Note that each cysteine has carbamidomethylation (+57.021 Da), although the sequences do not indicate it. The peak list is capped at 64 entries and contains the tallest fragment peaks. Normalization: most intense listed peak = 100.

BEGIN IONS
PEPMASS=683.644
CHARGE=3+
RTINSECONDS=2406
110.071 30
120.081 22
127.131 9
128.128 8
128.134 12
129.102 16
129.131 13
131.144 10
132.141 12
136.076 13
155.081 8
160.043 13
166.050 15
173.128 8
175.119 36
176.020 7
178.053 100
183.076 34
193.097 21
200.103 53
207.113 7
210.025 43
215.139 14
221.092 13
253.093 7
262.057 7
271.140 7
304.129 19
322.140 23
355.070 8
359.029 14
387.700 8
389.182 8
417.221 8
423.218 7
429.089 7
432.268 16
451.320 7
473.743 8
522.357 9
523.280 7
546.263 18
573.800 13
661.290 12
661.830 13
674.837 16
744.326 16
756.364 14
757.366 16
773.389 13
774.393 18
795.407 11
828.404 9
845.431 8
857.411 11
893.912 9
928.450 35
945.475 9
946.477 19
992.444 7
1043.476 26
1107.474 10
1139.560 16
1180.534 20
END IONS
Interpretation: AQASFTAQHDALM(ox)DENQR
Confidence: probable, 90%
Modifications: oxidation on M13
Formula: C83H129N27O32S
Theoretical neutral mass: 2047.9018 Da
Intensity explained: 36%
Cleavages seen: 8 of 17
Observed mass: 2047.910 Da
Residues whose order the peaks leave open: A1-Q2, S4-H9, A11-M13, N16-Q17
Peak assignments:
- 110.07: immonium H
- 120.08: immonium F
- 175.12: y1
- 183.08: b2-NH3
- 200.10: b2
- 271.14: b3
- 322.14: y5-H2O++
- 417.22: y3
- 546.26: y4
- 661.29: y5
- 744.33: y6-CH4SO
- 857.41: y7-CH4SO
- 928.45: y8-CH4SO
- 992.44: y8
- 1043.48: y9-CH4SO
- 1107.47: y9
- 1180.53: y10-CH4SO

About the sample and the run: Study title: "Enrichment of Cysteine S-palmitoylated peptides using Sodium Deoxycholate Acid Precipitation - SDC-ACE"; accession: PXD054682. The study covers Acyrthosiphon pisum and Mus musculus. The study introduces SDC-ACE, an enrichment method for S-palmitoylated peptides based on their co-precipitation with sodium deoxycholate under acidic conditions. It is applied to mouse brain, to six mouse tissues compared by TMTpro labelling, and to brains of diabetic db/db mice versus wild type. Sample conditions: material: tissue membrane protein fraction (pooled TMT mix of six tissues); tmt channels: kidney, heart, brain, liver, brown adipose tissue, white adipose tissue (2 replicates each), tissue mixture; extract: SDC-ACE enriched de-palmitoylated peptides; method: TMTpro labelling, high pH RP fractionation, Orbitrap Exploris 480, HCD; fraction: high pH fraction 02. The proteins were cleaved with trypsin. Frag. method: HCD.